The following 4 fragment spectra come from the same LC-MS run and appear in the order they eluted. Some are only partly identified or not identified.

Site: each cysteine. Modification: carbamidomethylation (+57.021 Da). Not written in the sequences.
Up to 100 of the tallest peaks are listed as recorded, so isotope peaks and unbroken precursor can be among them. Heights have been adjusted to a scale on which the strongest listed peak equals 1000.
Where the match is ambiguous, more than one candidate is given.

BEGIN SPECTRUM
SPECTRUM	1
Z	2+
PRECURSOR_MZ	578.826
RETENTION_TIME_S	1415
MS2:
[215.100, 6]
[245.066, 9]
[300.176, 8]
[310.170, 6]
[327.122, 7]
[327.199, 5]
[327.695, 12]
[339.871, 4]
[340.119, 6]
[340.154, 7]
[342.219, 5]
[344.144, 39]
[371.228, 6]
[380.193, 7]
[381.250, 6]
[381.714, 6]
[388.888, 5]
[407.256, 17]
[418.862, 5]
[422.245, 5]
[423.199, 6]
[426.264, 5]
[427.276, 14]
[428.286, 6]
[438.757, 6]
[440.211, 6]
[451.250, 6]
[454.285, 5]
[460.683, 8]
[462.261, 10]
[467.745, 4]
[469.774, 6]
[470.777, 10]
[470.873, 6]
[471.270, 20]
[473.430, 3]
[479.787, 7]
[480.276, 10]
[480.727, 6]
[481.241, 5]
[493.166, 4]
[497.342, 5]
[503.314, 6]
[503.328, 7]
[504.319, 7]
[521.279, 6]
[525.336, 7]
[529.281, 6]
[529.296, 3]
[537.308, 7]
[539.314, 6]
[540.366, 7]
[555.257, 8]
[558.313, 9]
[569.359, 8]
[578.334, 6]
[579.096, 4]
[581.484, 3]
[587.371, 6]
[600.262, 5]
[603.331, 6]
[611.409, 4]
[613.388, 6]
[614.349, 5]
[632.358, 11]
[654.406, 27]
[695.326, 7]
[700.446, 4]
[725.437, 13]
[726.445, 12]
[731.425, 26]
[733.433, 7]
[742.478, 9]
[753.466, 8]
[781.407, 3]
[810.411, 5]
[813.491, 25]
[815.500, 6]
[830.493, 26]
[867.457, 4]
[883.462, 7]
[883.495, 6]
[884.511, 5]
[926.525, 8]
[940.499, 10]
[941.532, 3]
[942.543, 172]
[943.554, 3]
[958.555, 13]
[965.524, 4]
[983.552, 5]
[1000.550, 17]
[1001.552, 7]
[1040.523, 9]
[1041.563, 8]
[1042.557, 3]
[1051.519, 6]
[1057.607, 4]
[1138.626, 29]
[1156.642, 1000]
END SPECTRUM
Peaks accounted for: 742.478: y6 | 813.491: y7 | 407.256: y7²⁺ | 942.543: y8 | 529.296: y9²⁺ | 215.100: b2 | 344.144: b3 | 600.262: b6 | 427.276: y3-NH3 | 540.366: y4-NH3 | 654.406: y5-NH3 | 725.437: y6-NH3 | 695.326: b7-H2O | 965.524: b9-NH3 | 1156.642: p | 726.445: y6-NH3 isotope | 943.554: y8 isotope
Sequences that fit:
#1 VDEAANLLRR (tentative)
Likely co-fragmented peptide: VVQVVEDLKK/2 at m/z 578.85, with 525.336: b5 | 632.358: y5 | 731.425: y6 | 830.493: y7 | 958.555: y8

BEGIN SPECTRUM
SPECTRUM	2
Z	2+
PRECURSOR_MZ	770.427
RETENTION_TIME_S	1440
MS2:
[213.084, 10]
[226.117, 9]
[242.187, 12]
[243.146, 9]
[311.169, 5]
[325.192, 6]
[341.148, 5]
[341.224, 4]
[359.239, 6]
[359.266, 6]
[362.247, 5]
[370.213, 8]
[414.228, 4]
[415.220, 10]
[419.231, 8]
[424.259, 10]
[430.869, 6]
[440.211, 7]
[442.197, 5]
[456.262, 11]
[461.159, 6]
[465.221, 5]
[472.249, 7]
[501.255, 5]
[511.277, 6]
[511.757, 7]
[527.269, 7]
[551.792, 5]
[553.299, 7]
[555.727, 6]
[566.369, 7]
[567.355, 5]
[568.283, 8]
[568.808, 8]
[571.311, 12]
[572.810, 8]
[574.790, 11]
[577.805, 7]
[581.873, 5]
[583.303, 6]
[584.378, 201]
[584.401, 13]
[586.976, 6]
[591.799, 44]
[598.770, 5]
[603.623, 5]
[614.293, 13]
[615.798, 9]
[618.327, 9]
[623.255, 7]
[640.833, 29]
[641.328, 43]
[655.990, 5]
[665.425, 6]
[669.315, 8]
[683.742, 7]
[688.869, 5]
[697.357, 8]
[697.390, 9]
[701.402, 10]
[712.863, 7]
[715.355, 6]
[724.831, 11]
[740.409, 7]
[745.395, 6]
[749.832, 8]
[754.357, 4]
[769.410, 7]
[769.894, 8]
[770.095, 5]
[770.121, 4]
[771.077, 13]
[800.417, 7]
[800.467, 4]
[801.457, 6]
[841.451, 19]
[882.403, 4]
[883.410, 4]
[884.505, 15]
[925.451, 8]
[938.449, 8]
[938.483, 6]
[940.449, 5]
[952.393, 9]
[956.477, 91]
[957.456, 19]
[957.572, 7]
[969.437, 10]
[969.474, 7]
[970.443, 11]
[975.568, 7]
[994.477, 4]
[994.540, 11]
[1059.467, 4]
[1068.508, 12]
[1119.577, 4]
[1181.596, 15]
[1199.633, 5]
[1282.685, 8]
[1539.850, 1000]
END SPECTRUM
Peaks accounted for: 359.266: y3 | 584.378: y5 | 1199.633: y11 | 341.224: b3 | 456.262: b4 | 641.328: b6 | 740.409: b7 | 841.451: b8 | 956.477: b9 | 527.269: b10²⁺ | 1181.596: b11 | 640.833: b12²⁺ | 242.187: y2-H2O | 567.355: y5-NH3 | 591.799: y11-NH3²⁺ | 938.483: b9-H2O | 688.869: b13-NH3²⁺ | 1539.850: p | 341.148: internal DPQ | 440.211: internal DPQV | 442.197: internal TDPQ
Sequences that fit:
#1 ALRDQGVTDPQVLK (fairly confident)
Matched intensity: 72% | Bonds covered: 9 of 13 | Residues whose order the peaks leave open: A1-R3, Q5-G6, L13-K14

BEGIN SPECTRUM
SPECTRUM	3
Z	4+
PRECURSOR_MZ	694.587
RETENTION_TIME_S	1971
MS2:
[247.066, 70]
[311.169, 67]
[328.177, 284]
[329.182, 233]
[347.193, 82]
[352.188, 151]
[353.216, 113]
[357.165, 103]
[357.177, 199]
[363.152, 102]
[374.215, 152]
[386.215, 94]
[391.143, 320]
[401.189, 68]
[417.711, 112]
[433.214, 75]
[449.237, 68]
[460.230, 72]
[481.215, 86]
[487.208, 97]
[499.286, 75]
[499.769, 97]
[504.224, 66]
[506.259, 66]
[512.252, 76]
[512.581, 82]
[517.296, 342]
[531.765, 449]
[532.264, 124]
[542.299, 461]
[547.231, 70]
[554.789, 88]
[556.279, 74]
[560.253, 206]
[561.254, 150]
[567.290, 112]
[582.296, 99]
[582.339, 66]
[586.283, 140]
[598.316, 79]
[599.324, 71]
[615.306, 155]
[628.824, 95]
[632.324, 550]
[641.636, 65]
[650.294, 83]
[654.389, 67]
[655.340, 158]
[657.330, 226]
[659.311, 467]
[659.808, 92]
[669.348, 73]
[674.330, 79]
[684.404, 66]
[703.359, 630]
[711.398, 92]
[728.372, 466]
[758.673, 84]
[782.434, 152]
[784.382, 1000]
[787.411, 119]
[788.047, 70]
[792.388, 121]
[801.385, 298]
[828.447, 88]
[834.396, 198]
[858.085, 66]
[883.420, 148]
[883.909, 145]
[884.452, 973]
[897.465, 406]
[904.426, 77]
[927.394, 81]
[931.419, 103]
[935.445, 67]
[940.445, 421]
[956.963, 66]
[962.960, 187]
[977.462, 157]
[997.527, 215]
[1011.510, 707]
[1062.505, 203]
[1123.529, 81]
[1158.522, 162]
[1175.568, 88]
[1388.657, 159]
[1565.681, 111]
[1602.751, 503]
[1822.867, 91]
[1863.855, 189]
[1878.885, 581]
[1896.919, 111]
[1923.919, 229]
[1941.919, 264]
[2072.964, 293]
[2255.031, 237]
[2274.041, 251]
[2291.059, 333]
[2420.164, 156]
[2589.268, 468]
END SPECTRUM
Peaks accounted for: 347.193: y3 | 517.296: y5 | 632.324: y6 | 703.359: y7 | 352.188: y7²⁺ | 834.396: y8 | 417.711: y8²⁺ | 935.445: y9 | 1123.529: y11 | 659.311: y13²⁺ | 1388.657: y14 | 801.385: y16²⁺ | 1878.885: y18 | 2291.059: y22 | 2589.268: y25 | 357.177: b4 | 669.348: b7 | 784.382: b8 | 897.465: b9 | 449.237: b9²⁺ | 1011.510: b10 | 506.259: b10²⁺ | 1941.919: b19 | 2072.964: b20 | 1158.522: b23²⁺ | 329.182: y3-H2O | 499.286: y5-H2O | 615.306: y6-NH3 | 650.294: y13-H2O²⁺ | 792.388: y16-H2O²⁺ | 931.419: y18-NH3²⁺ | 2274.041: y22-NH3 | 1822.867: b18-H2O | 1923.919: b19-H2O | 962.960: b19-NH3²⁺ | 659.808: y13²⁺ isotope
Sequences that fit:
#1 DAGLKPSDINYVNAHGTSTMADGIEAK (confident)
Matched intensity: 48% | Bonds covered: 18 of 26 | Residues whose order the peaks leave open: D1-A2, G3-L4, P6-S7, V12-N13, H15-G16, T17-S18, E25-K27

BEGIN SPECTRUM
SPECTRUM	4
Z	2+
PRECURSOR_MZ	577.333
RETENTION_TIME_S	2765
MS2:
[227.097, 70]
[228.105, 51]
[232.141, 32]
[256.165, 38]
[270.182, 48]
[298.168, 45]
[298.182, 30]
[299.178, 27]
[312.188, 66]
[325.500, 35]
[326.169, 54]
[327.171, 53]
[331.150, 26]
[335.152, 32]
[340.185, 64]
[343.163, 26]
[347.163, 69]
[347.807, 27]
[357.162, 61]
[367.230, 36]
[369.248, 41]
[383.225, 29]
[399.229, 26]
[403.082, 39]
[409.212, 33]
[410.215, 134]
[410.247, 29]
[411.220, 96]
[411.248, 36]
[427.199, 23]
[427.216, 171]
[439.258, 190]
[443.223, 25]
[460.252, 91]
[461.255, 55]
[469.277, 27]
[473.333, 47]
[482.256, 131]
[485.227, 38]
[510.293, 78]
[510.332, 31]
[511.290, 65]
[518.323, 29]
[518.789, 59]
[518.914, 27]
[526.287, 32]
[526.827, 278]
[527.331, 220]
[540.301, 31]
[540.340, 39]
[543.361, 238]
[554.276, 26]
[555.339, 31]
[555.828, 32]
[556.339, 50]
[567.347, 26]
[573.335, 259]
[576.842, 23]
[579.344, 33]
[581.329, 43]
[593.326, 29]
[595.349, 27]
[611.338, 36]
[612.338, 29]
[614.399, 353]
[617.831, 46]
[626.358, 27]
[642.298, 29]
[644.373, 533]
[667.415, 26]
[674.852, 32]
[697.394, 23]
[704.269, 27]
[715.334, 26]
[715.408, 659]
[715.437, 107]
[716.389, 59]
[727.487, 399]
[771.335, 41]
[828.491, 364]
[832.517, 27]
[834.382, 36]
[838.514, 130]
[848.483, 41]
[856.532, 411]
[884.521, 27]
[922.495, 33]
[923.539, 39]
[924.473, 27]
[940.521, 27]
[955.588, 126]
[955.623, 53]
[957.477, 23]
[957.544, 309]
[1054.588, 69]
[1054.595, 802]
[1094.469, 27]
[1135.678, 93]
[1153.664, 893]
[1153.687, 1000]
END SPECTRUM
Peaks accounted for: 232.141: y2 | 347.163: y3 | 460.252: y4 | 573.335: y5 | 644.373: y6 | 715.408: y7 | 828.491: y8 | 957.544: y9 | 1054.588: y10 | 326.169: b3 | 439.258: b4 | 510.293: b5 | 581.329: b6 | 443.223: y4-NH3 | 626.358: y6-H2O | 697.394: y7-H2O | 518.789: y10-H2O²⁺ | 1153.664: p | 256.165: internal IAA | 340.185: internal PEI | 369.248: internal IAAL | 595.349: internal PEIAAL | 461.255: y4 isotope
Sequences that fit:
#1 VPEIAALLDGR (confident)
Matched intensity: 37% | Bonds covered: 9 of 10 | Residues whose order the peaks leave open: G10-R11

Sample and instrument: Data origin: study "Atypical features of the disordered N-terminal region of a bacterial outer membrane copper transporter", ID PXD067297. Sample from Caulobacter vibrioides NA1000. Periplasmic/OM extraction with Zwittergent, FASP digestion with trypsin or trypsin/Glu-C, nanoElute C18 column, timsTOF Pro PASEF, Mascot search. Sample details: strain: NA1000; medium: PYE. The sample was digested using trypsin. Data were collected on timsTOF Pro.